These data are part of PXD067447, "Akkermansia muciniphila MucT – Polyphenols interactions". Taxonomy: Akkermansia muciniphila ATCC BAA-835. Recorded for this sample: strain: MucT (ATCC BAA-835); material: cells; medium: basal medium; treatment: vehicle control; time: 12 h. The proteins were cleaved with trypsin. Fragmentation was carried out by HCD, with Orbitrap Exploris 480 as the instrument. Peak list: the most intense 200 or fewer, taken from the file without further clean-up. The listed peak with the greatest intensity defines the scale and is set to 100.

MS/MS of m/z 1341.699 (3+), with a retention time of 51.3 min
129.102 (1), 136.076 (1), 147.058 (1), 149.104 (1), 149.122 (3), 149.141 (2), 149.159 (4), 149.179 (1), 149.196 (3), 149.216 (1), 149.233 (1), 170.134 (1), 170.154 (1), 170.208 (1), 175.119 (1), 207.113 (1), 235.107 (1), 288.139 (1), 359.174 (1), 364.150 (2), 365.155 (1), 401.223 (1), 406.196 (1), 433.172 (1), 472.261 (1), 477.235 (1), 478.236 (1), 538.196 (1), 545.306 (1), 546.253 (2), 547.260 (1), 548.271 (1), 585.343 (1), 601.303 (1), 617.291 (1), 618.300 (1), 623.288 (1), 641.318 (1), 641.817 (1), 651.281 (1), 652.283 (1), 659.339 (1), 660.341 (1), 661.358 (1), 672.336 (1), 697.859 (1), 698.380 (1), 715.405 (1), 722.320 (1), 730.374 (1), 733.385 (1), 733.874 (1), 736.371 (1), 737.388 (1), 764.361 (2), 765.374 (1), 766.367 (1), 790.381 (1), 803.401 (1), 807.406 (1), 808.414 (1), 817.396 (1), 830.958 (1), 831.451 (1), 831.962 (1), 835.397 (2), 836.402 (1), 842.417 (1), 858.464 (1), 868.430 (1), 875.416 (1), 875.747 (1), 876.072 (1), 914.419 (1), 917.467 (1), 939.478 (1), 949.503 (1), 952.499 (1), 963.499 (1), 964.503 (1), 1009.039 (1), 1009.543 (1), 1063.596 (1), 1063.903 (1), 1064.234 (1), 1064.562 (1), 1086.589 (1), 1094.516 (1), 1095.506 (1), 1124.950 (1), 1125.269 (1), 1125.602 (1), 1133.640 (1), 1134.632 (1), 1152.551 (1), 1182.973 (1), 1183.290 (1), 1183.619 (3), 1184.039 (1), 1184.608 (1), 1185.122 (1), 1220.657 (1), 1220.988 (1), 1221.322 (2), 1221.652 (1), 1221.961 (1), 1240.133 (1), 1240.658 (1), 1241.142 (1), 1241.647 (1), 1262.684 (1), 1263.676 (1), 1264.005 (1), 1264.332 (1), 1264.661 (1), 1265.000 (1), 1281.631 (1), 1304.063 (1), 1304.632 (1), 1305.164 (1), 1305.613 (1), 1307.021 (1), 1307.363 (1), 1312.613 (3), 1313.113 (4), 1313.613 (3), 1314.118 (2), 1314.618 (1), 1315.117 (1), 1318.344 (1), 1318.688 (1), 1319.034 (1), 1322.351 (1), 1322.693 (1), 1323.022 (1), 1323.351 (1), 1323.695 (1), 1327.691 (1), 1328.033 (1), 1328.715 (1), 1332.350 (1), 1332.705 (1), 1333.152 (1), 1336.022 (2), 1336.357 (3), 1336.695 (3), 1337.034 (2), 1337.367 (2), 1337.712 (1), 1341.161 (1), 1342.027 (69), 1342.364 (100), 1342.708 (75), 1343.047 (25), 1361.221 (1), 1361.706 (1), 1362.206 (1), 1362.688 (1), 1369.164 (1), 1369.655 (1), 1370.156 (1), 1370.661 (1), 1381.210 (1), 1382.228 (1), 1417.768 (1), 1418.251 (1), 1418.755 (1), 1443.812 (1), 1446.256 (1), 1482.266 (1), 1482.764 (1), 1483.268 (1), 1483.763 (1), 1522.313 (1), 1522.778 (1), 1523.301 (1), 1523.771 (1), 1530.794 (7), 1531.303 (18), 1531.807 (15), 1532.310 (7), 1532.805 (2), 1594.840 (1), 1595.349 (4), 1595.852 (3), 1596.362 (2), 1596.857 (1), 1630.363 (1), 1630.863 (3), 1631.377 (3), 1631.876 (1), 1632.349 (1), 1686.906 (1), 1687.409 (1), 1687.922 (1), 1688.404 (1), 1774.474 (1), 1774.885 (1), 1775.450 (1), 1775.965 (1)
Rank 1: AYELC(+71.04)LAKPELLEIGYEIAGDRIEEAIYAPSKVER
Conf.: moderate, 75%
Not ruled out: other - very weak, 25%
Interpreted peaks:
136.076: Y immonium
175.119: y1
207.113: a2
235.107: b2
359.174: internal-C(+71.04)LA
364.150: b3
365.155: b3 isotope
401.223: internal-LC(+71.04)L
406.196: internal-YEL
472.261: internal-LC(+71.04)LA
477.235: b4
478.236: b4 isotope
623.288: a5
651.281: b5
652.283: b5 isotope
698.380: y6-NH3
715.405: y6
736.371: a6
764.361: b6
807.406: a7
808.414: a7 isotope
817.396: b7-H2O
830.958: y14++
835.397: b7
836.402: b7 isotope
939.478: b16++
949.503: y8
952.499: y17++
963.499: b8
964.503: b8 isotope
1009.039: y18++
1009.543: y18++ isotope
1133.640: y10
1220.657: y32+++
1220.988: y32+++ isotope
1221.322: y32+++ 2nd isotope
1221.652: y32+++ 3rd isotope
1240.133: y22++
1262.684: y11
1336.022: precursor-NH3+++
1336.357: precursor-NH3+++ isotope
1336.695: precursor-NH3+++ 2nd isotope
1337.034: precursor-NH3+++ 3rd isotope
1361.221: y24++
1381.210: b24++
1417.768: y25++
1482.266: y26++
1482.764: y26++ isotope
1483.268: y26++ 2nd isotope
1483.763: y26++ 3rd isotope
1530.794: y27++
1531.303: y27++ isotope
1531.807: y27++ 2nd isotope
1532.310: y27++ 3rd isotope
1594.840: y28++
1595.349: y28++ isotope
1595.852: y28++ 2nd isotope
1596.362: y28++ 3rd isotope
1630.363: y29++
1686.906: y30++